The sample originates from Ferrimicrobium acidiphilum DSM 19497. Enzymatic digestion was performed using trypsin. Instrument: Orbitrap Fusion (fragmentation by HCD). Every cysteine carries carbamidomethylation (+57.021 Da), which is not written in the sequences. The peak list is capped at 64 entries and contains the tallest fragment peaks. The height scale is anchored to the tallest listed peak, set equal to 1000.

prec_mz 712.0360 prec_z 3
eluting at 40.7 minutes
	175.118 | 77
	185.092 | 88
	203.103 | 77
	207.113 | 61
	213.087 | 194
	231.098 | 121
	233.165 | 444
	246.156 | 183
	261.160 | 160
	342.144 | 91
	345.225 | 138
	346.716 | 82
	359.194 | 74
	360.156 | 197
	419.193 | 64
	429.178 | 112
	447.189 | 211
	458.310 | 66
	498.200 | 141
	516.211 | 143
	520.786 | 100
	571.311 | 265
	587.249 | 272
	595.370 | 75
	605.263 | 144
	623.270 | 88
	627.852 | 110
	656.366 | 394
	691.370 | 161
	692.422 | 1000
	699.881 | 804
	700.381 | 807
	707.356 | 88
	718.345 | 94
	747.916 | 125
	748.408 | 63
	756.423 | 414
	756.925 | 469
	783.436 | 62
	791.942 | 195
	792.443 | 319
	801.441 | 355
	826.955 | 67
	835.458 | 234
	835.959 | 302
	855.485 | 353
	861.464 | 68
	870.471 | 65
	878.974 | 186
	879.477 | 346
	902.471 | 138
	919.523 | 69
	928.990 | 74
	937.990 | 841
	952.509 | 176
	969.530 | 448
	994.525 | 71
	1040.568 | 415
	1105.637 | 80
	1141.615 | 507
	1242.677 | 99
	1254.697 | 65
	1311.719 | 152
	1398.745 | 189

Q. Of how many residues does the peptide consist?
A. The peptide has 20 residues.

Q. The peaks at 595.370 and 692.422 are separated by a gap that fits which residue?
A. The observed gap, 97.052, agrees with the residue mass of proline (P), 97.053.

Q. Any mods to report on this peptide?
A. Yes, modified as follows: deamidation on Q1.

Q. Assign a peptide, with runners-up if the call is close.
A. Q[Deamidated]TFSSALSGLTANYPHLVAR
How sure: 0.99
Runners-up: none

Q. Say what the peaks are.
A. [(175.118, "y1"), (203.103, "a2"), (213.087, "b2-H2O"), (231.098, "b2"), (246.156, "y2"), (345.225, "y3"), (346.716, "y6 2+"), (359.194, "internal SSAL"), (360.156, "b3-H2O"), (447.189, "b4-H2O"), (458.310, "y4"), (520.786, "y9 2+"), (571.311, "y10 2+"), (595.370, "y5"), (605.263, "b6-H2O"), (623.270, "b6"), (627.852, "y11 2+"), (656.366, "y12 2+"), (691.370, "y13-NH3 2+"), (692.422, "y6"), (699.881, "y13 2+"), (700.381, "y13 2+ isotope"), (718.345, "b7-H2O"), (747.916, "y14-NH3 2+"), (756.423, "y14 2+"), (756.925, "y14 2+ isotope"), (783.436, "y15-NH3 2+"), (791.942, "y15 2+"), (792.443, "y15 2+ isotope"), (835.458, "y16 2+"), (835.959, "y16 2+ isotope"), (855.485, "y7"), (878.974, "y17 2+"), (879.477, "y17 2+ isotope"), (952.509, "y18 2+"), (969.530, "y8"), (994.525, "y19-NH3 2+"), (1040.568, "y9"), (1141.615, "y10"), (1254.697, "y11"), (1311.719, "y12"), (1398.745, "y13")]